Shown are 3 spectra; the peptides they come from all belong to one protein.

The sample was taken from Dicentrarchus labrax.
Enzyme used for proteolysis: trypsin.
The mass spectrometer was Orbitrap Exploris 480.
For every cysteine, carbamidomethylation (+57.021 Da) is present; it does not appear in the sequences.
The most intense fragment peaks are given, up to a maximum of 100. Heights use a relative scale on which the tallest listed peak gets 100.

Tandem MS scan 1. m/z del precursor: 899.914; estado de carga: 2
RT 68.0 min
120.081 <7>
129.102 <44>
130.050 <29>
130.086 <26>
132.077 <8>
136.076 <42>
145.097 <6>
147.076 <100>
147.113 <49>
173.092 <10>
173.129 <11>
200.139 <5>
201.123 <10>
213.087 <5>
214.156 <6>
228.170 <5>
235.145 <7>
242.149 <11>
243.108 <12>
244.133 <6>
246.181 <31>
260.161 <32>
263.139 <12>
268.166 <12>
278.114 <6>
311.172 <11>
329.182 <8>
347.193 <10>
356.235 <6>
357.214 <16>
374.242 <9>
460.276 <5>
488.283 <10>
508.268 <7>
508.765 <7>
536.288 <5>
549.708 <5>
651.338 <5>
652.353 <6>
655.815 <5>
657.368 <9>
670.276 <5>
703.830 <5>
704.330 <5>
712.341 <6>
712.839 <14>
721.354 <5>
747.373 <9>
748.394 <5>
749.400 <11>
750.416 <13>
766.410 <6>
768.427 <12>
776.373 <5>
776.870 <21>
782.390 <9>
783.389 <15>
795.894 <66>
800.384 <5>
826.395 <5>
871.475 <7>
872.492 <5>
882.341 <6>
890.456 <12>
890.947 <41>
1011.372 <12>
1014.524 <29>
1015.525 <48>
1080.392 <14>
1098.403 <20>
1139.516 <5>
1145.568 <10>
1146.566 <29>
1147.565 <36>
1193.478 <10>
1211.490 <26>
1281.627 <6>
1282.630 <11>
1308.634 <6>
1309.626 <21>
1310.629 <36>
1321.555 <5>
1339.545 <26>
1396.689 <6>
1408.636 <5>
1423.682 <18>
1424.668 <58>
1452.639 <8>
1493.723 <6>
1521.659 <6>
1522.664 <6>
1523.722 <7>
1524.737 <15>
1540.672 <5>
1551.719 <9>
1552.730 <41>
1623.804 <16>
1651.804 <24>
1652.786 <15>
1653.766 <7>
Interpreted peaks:
147.076: y1
260.161: y2
1014.524: y9-18
130.050: y1-17
1211.490: b10
1339.545: b11
1098.403: b9
1080.392: b9-18
1011.372: b8
242.149: y2-18
1193.478: b10-18
347.193: y3
1452.639: b12
329.182: y3-18
120.081: imm F
1522.664: b13-18 iso1
244.133: b2
882.341: b7
1521.659: b13-18
460.276: y4
549.708: b9^2
1321.555: b11-18
670.276: b11^2
1408.636: y12
Assignment: KDFCSEDESLQISLQ
How sure: almost certain, 99%

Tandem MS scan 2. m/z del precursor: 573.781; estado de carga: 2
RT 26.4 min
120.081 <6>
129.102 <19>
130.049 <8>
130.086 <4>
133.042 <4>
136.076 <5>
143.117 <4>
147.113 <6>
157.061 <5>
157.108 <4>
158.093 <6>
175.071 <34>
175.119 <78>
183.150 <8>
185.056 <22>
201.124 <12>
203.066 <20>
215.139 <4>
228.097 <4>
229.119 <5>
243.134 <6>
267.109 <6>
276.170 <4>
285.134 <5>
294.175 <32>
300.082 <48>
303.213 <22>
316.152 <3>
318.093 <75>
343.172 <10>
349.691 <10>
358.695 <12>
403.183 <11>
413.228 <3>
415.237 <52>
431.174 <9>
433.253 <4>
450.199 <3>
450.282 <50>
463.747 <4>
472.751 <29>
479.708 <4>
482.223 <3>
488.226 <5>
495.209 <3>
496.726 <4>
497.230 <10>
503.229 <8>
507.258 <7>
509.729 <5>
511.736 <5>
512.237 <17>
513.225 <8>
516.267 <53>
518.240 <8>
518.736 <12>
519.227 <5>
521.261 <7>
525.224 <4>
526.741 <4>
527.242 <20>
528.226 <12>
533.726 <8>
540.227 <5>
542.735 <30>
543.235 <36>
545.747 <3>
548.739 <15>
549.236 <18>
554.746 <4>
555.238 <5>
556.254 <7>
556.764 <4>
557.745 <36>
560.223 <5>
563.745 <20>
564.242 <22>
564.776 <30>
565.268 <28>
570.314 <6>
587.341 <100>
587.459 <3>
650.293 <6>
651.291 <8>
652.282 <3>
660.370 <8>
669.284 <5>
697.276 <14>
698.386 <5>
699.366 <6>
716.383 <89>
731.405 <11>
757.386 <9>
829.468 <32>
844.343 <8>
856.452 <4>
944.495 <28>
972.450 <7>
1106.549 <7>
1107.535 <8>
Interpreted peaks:
587.341: y4
716.383: y5
175.119: y1
318.093: b3
516.267: y8^2
415.237: y6^2
450.282: y3
300.082: b3-18
175.071: a2
294.175: y4^2
829.468: y6
564.776: p-18^2
472.751: y7^2
565.268: p-17^2
944.495: y7
185.056: b2-18
303.213: y2
203.066: b2
697.276: b6
358.695: y5^2
201.124: DL-28 internal
403.183: a4
349.691: y5-18^2
431.174: b4
844.343: b7
507.258: y8-18^2
972.450: b8
570.314: y4-17
243.134: LE internal
267.109: EH internal
120.081: imm F
158.093: y1-17
285.134: HF internal
669.284: a6
560.223: b5
229.119: DL internal
276.170: FK internal
463.747: y7-18^2
433.253: y3-17
215.139: LE-28 internal
157.108: y1-18
413.228: HFK internal
316.152: SDL internal
Assignment: DSDLEHFKR
How sure: almost certain, 99%

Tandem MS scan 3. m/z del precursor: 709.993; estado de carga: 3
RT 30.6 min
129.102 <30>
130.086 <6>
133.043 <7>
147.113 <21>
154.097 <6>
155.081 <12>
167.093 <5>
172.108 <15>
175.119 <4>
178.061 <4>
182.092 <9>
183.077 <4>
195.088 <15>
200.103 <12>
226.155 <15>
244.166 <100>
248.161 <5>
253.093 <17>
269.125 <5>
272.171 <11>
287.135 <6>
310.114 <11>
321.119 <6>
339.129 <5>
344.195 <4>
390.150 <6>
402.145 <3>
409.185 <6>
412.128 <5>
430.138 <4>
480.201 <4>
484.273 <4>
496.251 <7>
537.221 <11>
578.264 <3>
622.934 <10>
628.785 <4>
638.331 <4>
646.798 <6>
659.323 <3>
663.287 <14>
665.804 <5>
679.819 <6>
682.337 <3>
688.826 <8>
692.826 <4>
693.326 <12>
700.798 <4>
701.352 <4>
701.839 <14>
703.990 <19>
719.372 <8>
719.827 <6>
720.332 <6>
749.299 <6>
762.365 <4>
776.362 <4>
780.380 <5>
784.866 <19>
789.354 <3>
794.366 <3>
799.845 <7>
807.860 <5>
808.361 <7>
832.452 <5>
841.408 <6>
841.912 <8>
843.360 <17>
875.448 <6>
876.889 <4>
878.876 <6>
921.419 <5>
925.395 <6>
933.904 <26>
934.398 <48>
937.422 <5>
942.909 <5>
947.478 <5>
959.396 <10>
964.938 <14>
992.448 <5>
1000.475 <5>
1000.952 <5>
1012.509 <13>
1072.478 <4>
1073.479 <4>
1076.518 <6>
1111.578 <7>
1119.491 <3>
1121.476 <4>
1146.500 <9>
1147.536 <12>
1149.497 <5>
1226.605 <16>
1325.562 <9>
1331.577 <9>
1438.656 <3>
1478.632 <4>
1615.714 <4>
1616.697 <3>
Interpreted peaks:
244.166: y2
934.398: b16-17^2
129.102: y1-18
933.904: b16-18^2
147.113: y1
703.990: p-18^3
784.866: y13^2
253.093: HD internal
172.108: a2
226.155: y2-18
964.938: y16^2
200.103: b2
537.221: DFHH internal
1331.577: b12-17
182.092: b2-18
841.912: y14^2 iso1
808.361: b14-18^2 iso1
496.251: y4
133.043: imm C(cam)
287.135: b3
841.408: y14^2
749.299: PDFHHD internal
130.086: y1-17
390.150: HHD internal
921.419: y15^2
807.860: b14-18^2
942.909: b16^2
269.125: b3-18
780.380: y6
1478.632: b13-17
183.077: b2-17
762.365: y6-18
430.138: b4-17
876.889: b15-17^2
1119.491: b10-17
Assignment: QASCLGFSREPDFHHDPK
How sure: almost certain, 99%

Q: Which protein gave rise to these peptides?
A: Apolipoprotein M (LOC127358085, A0A8P4G5L4).

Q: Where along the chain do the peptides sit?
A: DSDLEHFKR (173-181), QASCLGFSREPDFHHDPK (182-199), KDFCSEDESLQISLQ (200-214).

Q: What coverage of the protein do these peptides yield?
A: The peptides cover 42 of the 214 residues, i.e. 20%.